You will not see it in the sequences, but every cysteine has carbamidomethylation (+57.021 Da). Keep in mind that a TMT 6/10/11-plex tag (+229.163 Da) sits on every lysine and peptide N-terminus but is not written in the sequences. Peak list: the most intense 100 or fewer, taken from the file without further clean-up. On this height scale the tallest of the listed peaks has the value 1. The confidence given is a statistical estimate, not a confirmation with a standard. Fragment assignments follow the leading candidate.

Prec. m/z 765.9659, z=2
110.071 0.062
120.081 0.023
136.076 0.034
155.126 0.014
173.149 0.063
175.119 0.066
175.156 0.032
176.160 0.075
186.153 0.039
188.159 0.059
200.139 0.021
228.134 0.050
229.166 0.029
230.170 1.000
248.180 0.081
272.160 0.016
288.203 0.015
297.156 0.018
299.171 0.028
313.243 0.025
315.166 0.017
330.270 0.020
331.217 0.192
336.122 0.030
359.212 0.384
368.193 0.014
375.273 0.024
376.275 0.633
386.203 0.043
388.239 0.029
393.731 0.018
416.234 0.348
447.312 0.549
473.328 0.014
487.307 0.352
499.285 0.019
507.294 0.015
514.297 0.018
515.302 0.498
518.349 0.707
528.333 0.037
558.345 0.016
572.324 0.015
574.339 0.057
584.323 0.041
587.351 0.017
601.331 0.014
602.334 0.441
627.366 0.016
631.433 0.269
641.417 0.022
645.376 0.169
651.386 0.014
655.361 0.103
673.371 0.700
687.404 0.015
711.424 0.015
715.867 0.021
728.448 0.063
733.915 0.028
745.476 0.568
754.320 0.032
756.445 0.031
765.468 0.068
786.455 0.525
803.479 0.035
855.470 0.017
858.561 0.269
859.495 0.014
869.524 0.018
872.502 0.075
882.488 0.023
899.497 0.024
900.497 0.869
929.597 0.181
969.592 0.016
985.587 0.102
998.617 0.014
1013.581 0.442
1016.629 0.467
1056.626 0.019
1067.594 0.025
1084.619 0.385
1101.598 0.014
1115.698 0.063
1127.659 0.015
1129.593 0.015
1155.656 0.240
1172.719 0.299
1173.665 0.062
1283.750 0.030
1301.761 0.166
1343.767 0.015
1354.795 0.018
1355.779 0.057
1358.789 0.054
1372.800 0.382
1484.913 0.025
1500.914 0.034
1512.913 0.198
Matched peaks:
m/z 376.28: y1
m/z 447.31: y2
m/z 518.35: y3
m/z 631.43: y4
m/z 745.48: y5
m/z 858.56: y6
m/z 929.60: y7
m/z 1016.63: y8
m/z 1115.70: y9
m/z 1172.72: y10
m/z 359.21: b1
m/z 416.23: b2
m/z 515.30: b3
m/z 602.33: b4
m/z 673.37: b5
m/z 786.46: b6
m/z 900.50: b7
m/z 1013.58: b8
m/z 1084.62: b9
m/z 1155.66: b10
m/z 728.45: y5-NH3
m/z 998.62: y8-H2O
m/z 584.32: b4-H2O
m/z 655.36: b5-H2O
m/z 882.49: b7-H2O
m/z 1067.59: b9-NH3
m/z 331.22: a1
m/z 388.24: a2
m/z 487.31: a3
m/z 574.34: a4
m/z 645.38: a5
m/z 872.50: a7
m/z 985.59: a8
m/z 1056.63: a9
m/z 1127.66: a10
m/z 200.14: int(IN-CO)
m/z 228.13: int(IN)
m/z 272.16: int(SAI)
m/z 299.17: int(AIN)
m/z 315.17: int(GVSA)
m/z 386.20: int(SAIN)
m/z 230.17: whole tag
Possible peptides:
1. EGVSAINIAAK, probability 99%
Modifications: only the fixed ones
Calculated mass: 1529.9183 Da
Bonds covered: 10 of 10
Observed mass: 1529.917 Da

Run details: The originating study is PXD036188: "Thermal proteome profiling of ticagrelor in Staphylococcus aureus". Taxon: Staphylococcus aureus. The sample: tmt mix: ticagrelor doses and temperatures (2D thermal proteome profiling). Protein cleavage by trypsin. Note that the instrument was Q Exactive.